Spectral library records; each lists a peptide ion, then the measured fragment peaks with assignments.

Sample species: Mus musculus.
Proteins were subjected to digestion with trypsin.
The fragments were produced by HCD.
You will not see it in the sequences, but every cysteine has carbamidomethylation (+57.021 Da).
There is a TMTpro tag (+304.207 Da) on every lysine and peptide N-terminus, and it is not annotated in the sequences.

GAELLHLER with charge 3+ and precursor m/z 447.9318
120.081 (3), 136.076 (4), 158.092 (5) y1-NH3, 162.089 (2), 166.061 (2), 175.119 (35) y1, 199.180 (3), 201.087 (2) int(AE), 215.139 (2) int(EL-CO), 223.155 (9) int(LH-CO),
230.170 (2), 234.123 (2), 243.134 (2) int(EL), 251.150 (15) int(LH), 251.248 (2), 269.124 (2), 277.656 (47) y4^2+, 286.150 (2) y2-H2O, 304.161 (17) y2, 321.209 (4),
323.225 (7), 333.209 (2), 334.198 (8) y5^2+, 346.224 (2), 362.182 (4) int(HLE-H2O), 362.236 (9) b1, 364.234 (4) int(LLH), 380.193 (2) int(HLE), 382.208 (3), 397.219 (2),
400.219 (4) y3-NH3, 405.277 (5) a2, 417.245 (51) y3, 433.273 (31) b2, 441.930 (2) parent-H2O^3+, 451.321 (11), 463.275 (3) b6^2+, 498.422 (3), 522.358 (2), 534.322 (9) a3,
536.294 (2) y4-H2O, 537.277 (7) y4-NH3, 554.304 (94) y4, 561.313 (5), 562.316 (100) b3, 590.826 (2), 591.326 (3), 593.337 (2), 631.410 (3), 634.354 (2),
647.405 (10) a4, 667.388 (43) y5, 674.398 (3), 675.348 (2), 675.399 (74) b4, 760.487 (3) a5, 778.391 (3), 780.473 (14) y6, 788.484 (28) b5, 796.413 (2),
891.502 (2) y7-H2O, 909.514 (8) y7, 980.553 (7) y8, 1037.570 (9)
Estimated confidence: very high

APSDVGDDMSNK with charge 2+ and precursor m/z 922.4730
121.028 (7), 136.075 (8), 144.065 (7), 167.033 (6), 175.119 (13), 186.076 (9), 197.044 (6), 203.102 (7), 204.086 (7), 230.170 (24),
233.180 (9), 274.092 (16), 300.118 (8) int(PSD), 305.214 (27) whole tag, 348.255 (26) a1, 376.252 (100) b1, 388.287 (9), 451.320 (33) y1, 461.317 (6), 474.266 (6),
560.337 (7) b3, 565.361 (10) y2, 630.283 (10), 652.397 (21) y3, 655.339 (18), 675.363 (32) b4, 735.345 (7), 747.395 (8), 763.414 (6), 774.431 (10) b5,
783.438 (28) y4, 831.447 (7) b6, 860.481 (10), 898.461 (12) y5, 899.465 (13) y5 iso1, 913.967 (18) parent-NH3^2+, 938.808 (7), 946.480 (12) b7, 981.531 (12), 1061.502 (9) b8,
1062.505 (15), 1070.506 (11) y7, 1071.509 (16), 1122.568 (6), 1144.621 (6), 1153.550 (7), 1169.575 (10) y8, 1170.583 (27), 1225.142 (10), 1285.607 (7),
1394.626 (7), 1451.675 (9) y11-NH3, 1468.685 (16) y11, 1469.697 (92), 1540.732 (13), 1611.770 (7), 1612.752 (7), 1615.773 (8), 1666.781 (12), 1670.794 (6),
1682.809 (45), 1687.812 (37), 1688.812 (42), 1721.247 (6)
Estimated confidence: very high

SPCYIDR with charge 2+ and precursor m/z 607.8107
136.076 (13) imm Y, 144.794 (1), 151.954 (2), 158.056 (2), 158.092 (4) y1-NH3, 162.941 (1), 175.112 (2), 175.119 (64) y1, 230.096 (1), 230.170 (4),
232.177 (2), 249.159 (1), 253.667 (1), 258.091 (5), 270.289 (1), 273.119 (7) y2-NH3, 290.146 (3) y2, 305.214 (2) whole tag, 324.102 (1), 325.170 (2),
330.145 (2), 364.251 (2) a1, 386.202 (1) y3-NH3, 392.246 (22) b1, 403.229 (2) y3, 421.153 (6) int(PCY), 534.238 (3) int(PCYI), 558.321 (4), 562.308 (5), 566.297 (2) y4,
586.799 (1), 592.806 (4), 598.806 (4) parent-H2O^2+, 599.298 (2) parent-NH3^2+, 649.263 (5) int(PCYID), 649.330 (11) b3, 667.272 (1), 721.383 (2), 763.343 (2), 784.400 (3) a4,
806.349 (4) y6-NH3, 812.393 (16) b4, 823.377 (19) y6, 879.370 (2), 880.368 (3), 883.372 (2), 885.389 (1), 910.409 (3), 925.475 (7) b5, 982.440 (3),
985.453 (7), 1036.454 (6), 1039.467 (3), 1040.504 (25) b6, 1041.470 (3), 1052.481 (4), 1053.479 (43), 1054.479 (100), 1057.391 (2), 1057.488 (42),
1059.497 (34), 1082.477 (3), 1083.479 (8), 1088.490 (2)
Estimated confidence: high

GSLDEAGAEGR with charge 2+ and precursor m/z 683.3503
158.092 (7) y1-NH3, 175.119 (9) y1, 215.114 (5) y2-NH3, 230.170 (4), 232.140 (31) y2, 232.150 (2), 232.177 (4), 233.180 (4), 245.077 (2) int(DE), 258.108 (2) int(EAG),
262.556 (1), 264.462 (1), 283.140 (2), 307.036 (1), 324.404 (1), 326.145 (3), 344.156 (3) y3-NH3, 361.182 (3) y3, 362.236 (5) b1, 406.581 (1),
415.193 (2) y4-NH3, 432.220 (2) y4, 438.518 (1), 439.231 (2), 449.268 (4) b2, 467.744 (2), 469.393 (1), 472.214 (2) y5-NH3, 489.241 (3) y5, 560.278 (25) y6,
562.353 (5) b3, 671.308 (4) y7-H2O, 674.344 (7) parent-H2O^2+, 677.378 (30) b4, 689.320 (51) y7, 709.366 (1), 778.425 (3) a5, 804.347 (5) y8, 806.421 (13) b5, 877.459 (7) b6,
916.466 (2) b7-H2O, 917.432 (3) y9, 934.479 (6) b7, 977.518 (2) a8, 1004.459 (3) y10, 1005.516 (9) b8, 1061.483 (5), 1106.568 (2) a9, 1116.507 (1), 1133.518 (5),
1134.555 (14) b9, 1136.529 (5), 1187.531 (11), 1190.541 (4), 1191.564 (3), 1193.557 (2), 1203.558 (5), 1204.554 (55), 1205.556 (100), 1207.565 (34),
1208.563 (37), 1210.574 (21), 1233.561 (6), 1238.567 (2)
Estimated confidence: very high

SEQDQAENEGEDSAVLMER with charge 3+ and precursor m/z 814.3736
122.947 (5), 155.081 (6), 175.119 (30) y1, 181.061 (6), 187.071 (4) int(EG), 199.071 (7), 201.087 (11) int(AE), 216.098 (6) int(QD-CO), 226.082 (22), 227.066 (11),
244.093 (43) int(QD), 287.135 (5) y2-NH3, 298.103 (5), 304.161 (17) y2, 315.130 (5) int(DQA), 325.178 (6), 338.098 (7), 355.125 (7) int(EQD-H2O), 373.135 (4) int(EQD), 374.235 (5),
382.691 (18), 391.204 (9), 392.246 (24) b1, 395.120 (5), 413.130 (5), 435.202 (33) y3, 446.720 (9), 482.239 (19), 493.294 (5) a2, 503.279 (5) b2-H2O,
521.289 (42) b2, 538.316 (7), 548.286 (49) y4, 621.352 (6) a3, 631.336 (5) b3-H2O, 647.354 (29) y5, 649.347 (53) b3, 668.302 (27), 718.391 (21) y6, 746.364 (6) b4-H2O,
764.374 (66) b4, 781.401 (5), 805.423 (46) y7, 864.437 (7) a5, 892.432 (65) b5, 920.449 (50) y8, 935.474 (6) a6, 945.459 (4) b6-H2O, 946.444 (6) b6-NH3, 963.470 (44) b6,
1049.491 (18) y9, 1088.501 (8) y10-H2O, 1092.512 (43) b7, 1106.513 (100) y10, 1206.555 (10) b8, 1217.545 (9) y11-H2O, 1235.558 (21) y11, 1332.577 (10) y12-NH3, 1335.599 (9) b9, 1349.600 (33) y12,
1461.625 (10) y13-NH3, 1478.643 (14) y13, 1549.680 (5) y14, 1550.683 (6) y14 iso1
Estimated confidence: very high